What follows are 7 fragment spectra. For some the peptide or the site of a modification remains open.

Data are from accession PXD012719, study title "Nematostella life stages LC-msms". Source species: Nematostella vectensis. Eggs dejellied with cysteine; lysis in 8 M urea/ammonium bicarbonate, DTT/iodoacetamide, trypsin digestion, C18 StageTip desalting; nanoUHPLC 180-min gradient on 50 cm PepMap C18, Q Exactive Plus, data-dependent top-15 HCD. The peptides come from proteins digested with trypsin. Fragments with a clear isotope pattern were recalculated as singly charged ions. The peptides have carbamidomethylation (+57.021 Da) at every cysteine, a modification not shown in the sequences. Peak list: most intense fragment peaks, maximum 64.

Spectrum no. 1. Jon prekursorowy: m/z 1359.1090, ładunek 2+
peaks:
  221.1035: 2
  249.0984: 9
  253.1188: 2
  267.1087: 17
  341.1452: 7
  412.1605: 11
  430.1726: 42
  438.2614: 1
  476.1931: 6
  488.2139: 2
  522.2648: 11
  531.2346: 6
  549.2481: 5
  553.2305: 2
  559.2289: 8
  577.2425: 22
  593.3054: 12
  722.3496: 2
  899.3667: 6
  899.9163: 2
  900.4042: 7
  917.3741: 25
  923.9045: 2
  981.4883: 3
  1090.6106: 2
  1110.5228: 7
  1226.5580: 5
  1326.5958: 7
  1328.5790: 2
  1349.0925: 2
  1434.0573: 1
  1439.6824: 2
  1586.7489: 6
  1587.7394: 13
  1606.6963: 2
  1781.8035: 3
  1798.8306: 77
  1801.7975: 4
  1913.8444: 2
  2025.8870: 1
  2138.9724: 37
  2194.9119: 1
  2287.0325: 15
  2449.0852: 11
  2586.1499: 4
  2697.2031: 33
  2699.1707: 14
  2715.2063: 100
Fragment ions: 522.2648 y4; 593.3054 y5 +A; 722.3496 y6 +E; 981.4883 y8 +MK; 1110.5228 y9 +E; 1326.5958 y11 +TD; 1439.6824 y12 +I; 1586.7489 y13 +F; 1798.8306 y15 +PD; 899.9163 y15++; 1913.8444 y16 +D; 2138.9724 y18 +PQ; 2449.0852 y20 +YF; 2586.1499 y21 +H; 267.1087 b2 +EH; 430.1726 b3 +Y; 577.2425 b4 +F; 917.3741 b7 +PQD; 1781.8035 y15-NH3; 249.0984 b2-H2O; 412.1605 b3-H2O; 559.2289 b4-H2O; 899.3667 b7-H2O; 549.2481 a4; 1349.0925 prec-H2O++; 2715.2063 prec; 341.1452 PQD internal; 488.2139 FPQD internal; 1587.7394 y13 M+1
Sequence: EHYFPQDPDFITDEMKEAPSYR with an M+2 precursor 99%
Calculated monoisotopic mass: 2714.1959 Da | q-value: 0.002 | Neutral mass: 2716.203 Da (M+2 peak)

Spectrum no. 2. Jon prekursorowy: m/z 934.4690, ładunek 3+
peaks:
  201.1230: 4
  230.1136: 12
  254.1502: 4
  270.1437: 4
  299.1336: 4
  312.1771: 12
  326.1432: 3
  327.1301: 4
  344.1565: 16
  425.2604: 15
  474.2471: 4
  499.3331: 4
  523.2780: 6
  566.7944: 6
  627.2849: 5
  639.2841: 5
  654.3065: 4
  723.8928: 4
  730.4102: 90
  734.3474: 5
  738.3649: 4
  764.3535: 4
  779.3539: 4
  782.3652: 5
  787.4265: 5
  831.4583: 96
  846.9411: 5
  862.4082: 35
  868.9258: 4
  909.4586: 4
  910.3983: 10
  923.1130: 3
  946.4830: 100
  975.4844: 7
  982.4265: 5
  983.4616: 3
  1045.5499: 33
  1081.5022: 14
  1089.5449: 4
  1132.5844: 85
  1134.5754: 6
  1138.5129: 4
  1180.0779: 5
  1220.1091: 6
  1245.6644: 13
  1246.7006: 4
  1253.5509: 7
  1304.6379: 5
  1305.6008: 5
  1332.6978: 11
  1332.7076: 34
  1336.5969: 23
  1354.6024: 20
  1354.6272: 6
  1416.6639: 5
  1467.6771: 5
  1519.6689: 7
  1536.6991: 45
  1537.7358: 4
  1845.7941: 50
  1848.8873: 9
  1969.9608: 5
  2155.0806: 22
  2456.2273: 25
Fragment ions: 312.1771 y2 +HR; 425.2604 y3 +L; 730.4102 y6 +PAH; 831.4583 y7 +T; 946.4830 y8 +D; 1045.5499 y9 +V; 523.2780 y9++; 1132.5844 y10 +S; 566.7944 y10++; 1245.6644 y11 +L; 1332.6978 y12 +S; 2155.0806 y20; 1180.0779 y22++ +GF; 2456.2273 y23 +P; 230.1136 b3 +TGA; 344.1565 b4 +N; 782.3652 b8; 982.4265 b10 +EA; 1081.5022 b11 +V; 1138.5129 b12 +G; 1253.5509 b13 +D; 627.2849 b13++; 1354.6024 b14 +T; 1467.6771 b15 +L; 734.3474 b15++; 1220.1091 y23-NH3++; 326.1432 b4-H2O; 327.1301 b4-NH3; 764.3535 b8-H2O; 1336.5969 b14-H2O; 1536.6991 b16-H2O; 201.1230 LS internal; 270.1437 TPA internal; 639.2841 PGFHEA internal
Sequence: TGANPGFHEAVGDTLSLSVDTPAHLHR with an M+2 precursor 99%
Calculated monoisotopic mass: 2798.3736 Da | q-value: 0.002 | Neutral mass: 2800.385 Da (M+2 peak)

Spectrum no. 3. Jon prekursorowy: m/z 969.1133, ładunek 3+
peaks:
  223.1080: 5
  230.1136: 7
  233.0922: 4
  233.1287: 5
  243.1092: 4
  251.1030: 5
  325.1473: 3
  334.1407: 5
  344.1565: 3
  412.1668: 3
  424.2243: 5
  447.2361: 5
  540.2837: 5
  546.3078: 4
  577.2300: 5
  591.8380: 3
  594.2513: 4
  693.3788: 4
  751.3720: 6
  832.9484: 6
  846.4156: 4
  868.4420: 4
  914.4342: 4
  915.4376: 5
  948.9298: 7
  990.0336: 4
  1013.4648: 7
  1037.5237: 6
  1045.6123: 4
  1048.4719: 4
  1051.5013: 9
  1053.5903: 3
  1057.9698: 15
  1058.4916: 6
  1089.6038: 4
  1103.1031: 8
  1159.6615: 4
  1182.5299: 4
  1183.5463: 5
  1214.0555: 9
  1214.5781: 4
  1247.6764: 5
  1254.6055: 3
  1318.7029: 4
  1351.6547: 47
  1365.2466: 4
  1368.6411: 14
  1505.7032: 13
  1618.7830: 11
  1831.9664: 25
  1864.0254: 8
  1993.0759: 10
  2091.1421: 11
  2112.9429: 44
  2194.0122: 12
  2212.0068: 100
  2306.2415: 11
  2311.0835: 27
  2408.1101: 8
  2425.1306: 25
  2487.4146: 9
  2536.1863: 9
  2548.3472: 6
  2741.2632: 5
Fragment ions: 751.3720 y7; 914.4342 y8 +Y; 1051.5013 y9 +H; 1182.5299 y10 +M; 1368.6411 y12 +SV; 1505.7032 y13 +H; 1618.7830 y14 +L; 948.9298 y16++ +YD; 1013.4648 y17++ +E; 2112.9429 y18 +S; 2212.0068 y19 +V; 2311.0835 y20 +V; 2425.1306 y21 +N; 2741.2632 y24 +STQ; 251.1030 b2 +YS; 594.2513 b5 +TQN; 1048.4719 y18-NH3++; 2194.0122 y19-H2O; 2408.1101 y21-NH3; 2536.1863 y22-NH3; 233.0922 b2-H2O; 334.1407 b3-H2O; 577.2300 b5-NH3; 223.1080 a2; 230.1136 TQ internal; 243.1092 QN internal; 344.1565 TQN internal; 915.4376 y8 M+1
Sequence: YSTQNVVSEYDLHSVMHYSNNAFAK with an M+1 precursor 99%
Calculated monoisotopic mass: 2903.3185 Da | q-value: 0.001 | Neutral mass: 2904.318 Da (M+1 peak)

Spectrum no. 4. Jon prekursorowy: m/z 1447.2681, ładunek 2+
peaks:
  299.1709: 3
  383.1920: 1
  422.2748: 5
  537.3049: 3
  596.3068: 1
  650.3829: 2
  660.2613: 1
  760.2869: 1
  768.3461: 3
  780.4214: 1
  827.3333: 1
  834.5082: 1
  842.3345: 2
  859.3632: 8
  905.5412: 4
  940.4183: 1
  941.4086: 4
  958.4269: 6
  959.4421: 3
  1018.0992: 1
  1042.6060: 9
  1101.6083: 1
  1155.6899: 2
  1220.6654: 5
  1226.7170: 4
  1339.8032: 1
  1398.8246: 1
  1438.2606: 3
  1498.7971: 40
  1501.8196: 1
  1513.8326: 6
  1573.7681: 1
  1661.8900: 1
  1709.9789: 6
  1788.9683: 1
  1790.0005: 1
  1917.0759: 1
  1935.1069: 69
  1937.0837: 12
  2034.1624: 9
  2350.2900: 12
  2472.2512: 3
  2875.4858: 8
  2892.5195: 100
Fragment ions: 422.2748 y3 +FKK; 537.3049 y4 +D; 650.3829 y5 +I; 834.5082 y7 +AL; 905.5412 y8 +A; 1042.6060 y9 +H; 1155.6899 y10 +I; 1226.7170 y11 +A; 1339.8032 y12 +I; 1709.9789 y16; 1935.1069 y19 +PGA; 2034.1624 y20 +V; 2350.2900 y23 +GCV; 299.1709 b3 +NAI; 760.2869 b7; 859.3632 b8 +V; 958.4269 b9 +V; 1917.0759 y19-H2O; 842.3345 b8-NH3; 940.4183 b9-H2O; 941.4086 b9-NH3; 1438.2606 prec-NH3++; 2892.5195 prec
Sequence: NAIEDGCVVPGAGALEIAIHAALIDFKK with an M+1 precursor 99%
Calculated monoisotopic mass: 2891.5215 Da | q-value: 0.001 | Neutral mass: 2892.522 Da (M+1 peak)

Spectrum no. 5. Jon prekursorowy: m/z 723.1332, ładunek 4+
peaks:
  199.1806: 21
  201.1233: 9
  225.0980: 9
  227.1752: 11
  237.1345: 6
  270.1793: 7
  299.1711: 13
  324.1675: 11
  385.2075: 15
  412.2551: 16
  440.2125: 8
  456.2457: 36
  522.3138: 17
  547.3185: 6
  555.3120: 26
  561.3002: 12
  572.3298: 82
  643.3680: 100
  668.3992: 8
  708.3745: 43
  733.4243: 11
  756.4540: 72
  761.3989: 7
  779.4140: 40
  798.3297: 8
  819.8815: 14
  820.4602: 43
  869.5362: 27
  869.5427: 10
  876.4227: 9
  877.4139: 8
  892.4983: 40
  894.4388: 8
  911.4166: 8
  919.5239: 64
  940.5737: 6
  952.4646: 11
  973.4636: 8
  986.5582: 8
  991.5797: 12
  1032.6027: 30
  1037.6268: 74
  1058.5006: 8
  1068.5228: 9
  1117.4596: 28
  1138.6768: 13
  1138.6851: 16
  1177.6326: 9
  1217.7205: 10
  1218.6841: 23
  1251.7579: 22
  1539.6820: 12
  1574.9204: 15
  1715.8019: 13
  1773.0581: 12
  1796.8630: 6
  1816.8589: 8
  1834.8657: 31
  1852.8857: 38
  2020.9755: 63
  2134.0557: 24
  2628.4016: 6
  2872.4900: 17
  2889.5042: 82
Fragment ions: 572.3298 y4; 643.3680 y5 +A; 756.4540 y6 +I; 869.5362 y7 +I; 940.5737 y8 +A; 1037.6268 y9 +P; 1138.6768 y10 +T; 1251.7579 y11 +I; 1574.9204 y14 +SHV; 1773.0581 y16 +VV; 1117.4596 b9; 1539.6820 b13; 819.8815 b14++ +V; 876.4227 b15++ +I; 1852.8857 b16 +T; 2020.9755 b18 +PA; 2134.0557 b19 +I; 1834.8657 b16-H2O; 2889.5042 prec; 199.1806 II-CO internal; 225.0980 SH internal; 227.1752 II internal; 237.1345 HV internal; 324.1675 VSH internal
Sequence: FDGNKNYYDVVSHVITPAIIAHFIR 90%
Calculated monoisotopic mass: 2888.4973 Da | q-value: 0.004 | Neutral mass: 2888.504 Da

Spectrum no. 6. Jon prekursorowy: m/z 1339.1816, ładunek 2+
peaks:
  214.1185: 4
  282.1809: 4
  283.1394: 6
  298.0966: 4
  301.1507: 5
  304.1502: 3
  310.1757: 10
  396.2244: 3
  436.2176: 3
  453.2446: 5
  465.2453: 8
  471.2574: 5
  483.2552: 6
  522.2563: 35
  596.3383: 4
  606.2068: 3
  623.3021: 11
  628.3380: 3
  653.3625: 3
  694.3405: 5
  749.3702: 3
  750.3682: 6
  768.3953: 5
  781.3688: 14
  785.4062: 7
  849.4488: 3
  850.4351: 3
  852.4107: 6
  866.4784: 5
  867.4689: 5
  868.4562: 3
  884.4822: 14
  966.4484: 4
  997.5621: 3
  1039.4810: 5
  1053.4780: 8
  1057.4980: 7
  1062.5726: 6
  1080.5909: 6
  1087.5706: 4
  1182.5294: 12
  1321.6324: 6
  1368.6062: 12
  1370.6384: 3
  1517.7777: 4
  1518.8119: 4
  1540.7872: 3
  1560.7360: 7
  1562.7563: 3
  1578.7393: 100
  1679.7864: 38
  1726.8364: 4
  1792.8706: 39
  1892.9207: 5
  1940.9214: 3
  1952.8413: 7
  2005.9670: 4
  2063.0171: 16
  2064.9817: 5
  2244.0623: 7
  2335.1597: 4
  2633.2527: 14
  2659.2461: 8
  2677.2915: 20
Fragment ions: 310.1757 y2 +YK; 522.2563 y4 +PD; 623.3021 y5 +T; 694.3405 y6 +A; 781.3688 y7 +S; 852.4107 y8 +A; 966.4484 y9 +N; 1053.4780 y10 +S; 1182.5294 y11 +E; 1368.6062 y12 +W; 1578.7393 y14 +PL; 1679.7864 y15 +T; 1792.8706 y16 +L; 2005.9670 y18 +NV; 2063.0171 y19 +G; 214.1185 b2 +VN; 301.1507 b3 +S; 785.4062 b8; 884.4822 b9 +V; 997.5621 b10 +L; 1560.7360 y14-H2O; 283.1394 b3-H2O; 396.2244 b4-H2O; 483.2552 b5-H2O; 596.3383 b6-H2O; 653.3625 b7-H2O; 768.3953 b8-NH3; 866.4784 b9-H2O; 1080.5909 b11-H2O
Sequence: VNSLSIGNVLTPLWESNASATPDYK with an M+1 precursor 99%
Calculated monoisotopic mass: 2675.3443 Da | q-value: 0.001 | Neutral mass: 2676.349 Da (M+1 peak)

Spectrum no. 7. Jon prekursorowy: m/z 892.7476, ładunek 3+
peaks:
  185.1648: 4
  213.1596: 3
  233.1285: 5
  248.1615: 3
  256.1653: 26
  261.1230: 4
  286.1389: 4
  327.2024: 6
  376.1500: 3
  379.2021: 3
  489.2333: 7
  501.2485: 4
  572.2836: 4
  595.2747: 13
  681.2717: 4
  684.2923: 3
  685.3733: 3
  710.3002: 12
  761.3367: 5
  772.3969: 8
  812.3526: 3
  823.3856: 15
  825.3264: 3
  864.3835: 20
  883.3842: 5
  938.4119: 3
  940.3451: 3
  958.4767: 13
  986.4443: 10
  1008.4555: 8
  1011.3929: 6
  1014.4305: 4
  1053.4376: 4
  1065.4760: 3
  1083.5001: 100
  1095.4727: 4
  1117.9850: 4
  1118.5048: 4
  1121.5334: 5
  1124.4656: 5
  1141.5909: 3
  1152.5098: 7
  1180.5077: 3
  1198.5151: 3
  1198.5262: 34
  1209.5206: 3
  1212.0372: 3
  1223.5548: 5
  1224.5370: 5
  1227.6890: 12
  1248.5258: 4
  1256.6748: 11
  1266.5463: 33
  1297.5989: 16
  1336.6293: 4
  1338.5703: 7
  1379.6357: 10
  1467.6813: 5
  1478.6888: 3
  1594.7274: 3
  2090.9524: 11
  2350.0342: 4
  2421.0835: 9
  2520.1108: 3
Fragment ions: 248.1615 y2 +TK; 379.2021 y3 +M; 595.2747 y5 +SE; 710.3002 y6 +D; 823.3856 y7 +L; 986.4443 y8 +Y; 1083.5001 y9 +P; 1198.5262 y10 +D; 1297.5989 y11 +V; 1467.6813 y13 +GI; 2090.9524 y19; 2350.0342 y22 +DGS; 2421.0835 y23 +A; 2520.1108 y24 +V; 256.1653 b2 +[Carbamyl]-LV; 327.2024 b3 +A; 1209.5206 b12; 1266.5463 b13 +G; 1379.6357 b14 +I; 1478.6888 b15 +V; 1065.4760 y9-H2O; 1180.5077 y10-H2O; 1248.5258 b13-H2O; 185.1648 IV-CO internal; 213.1596 IV internal; 233.1285 PY-CO internal; 261.1230 PY internal; 286.1389 VAD internal; 376.1500 DPY internal; 489.2333 DPYL internal
Sequence: [Carbamyl]-LVADGSPHCGTAGIVDPYLDSEMTK 80%
Neutral mass: 2675.221 Da